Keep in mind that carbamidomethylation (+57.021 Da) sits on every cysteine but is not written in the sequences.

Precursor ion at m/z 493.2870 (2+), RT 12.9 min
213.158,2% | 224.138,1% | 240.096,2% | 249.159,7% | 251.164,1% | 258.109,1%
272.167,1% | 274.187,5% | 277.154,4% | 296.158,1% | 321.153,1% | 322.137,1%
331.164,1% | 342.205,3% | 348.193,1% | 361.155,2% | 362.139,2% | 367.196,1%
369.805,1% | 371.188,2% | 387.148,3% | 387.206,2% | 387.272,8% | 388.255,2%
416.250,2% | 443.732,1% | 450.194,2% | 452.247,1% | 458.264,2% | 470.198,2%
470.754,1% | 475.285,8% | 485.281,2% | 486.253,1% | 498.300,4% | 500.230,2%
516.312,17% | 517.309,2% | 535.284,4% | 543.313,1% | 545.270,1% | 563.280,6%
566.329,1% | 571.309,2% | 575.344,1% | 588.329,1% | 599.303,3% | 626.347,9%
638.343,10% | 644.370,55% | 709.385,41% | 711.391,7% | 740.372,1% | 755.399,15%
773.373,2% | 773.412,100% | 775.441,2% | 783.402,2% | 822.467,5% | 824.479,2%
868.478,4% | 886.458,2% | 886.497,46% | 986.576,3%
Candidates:
1. ELVQQIQK | 70%
Precursor neutral mass: 984.559 Da
Assigned peaks: 388.26 y3; 516.31 y4; 644.37 y5; 342.21 b3; 498.30 y4-H2O; 452.25 b4-H2O
Probably mixed in: YLAYSQLK, 2+, precursor 493.27. Ions: 277.15 b2; 348.19 b3; 475.29 y4; 709.39 y6; 822.47 y7

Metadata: Sample from Saccharomyces cerevisiae. Sample conditions: strain: BY4741; material: isolated vacuoles; genotype: wild type; time: stationary phase. Protease for the digest: trypsin. Analysis was carried out on timsTOF Pro.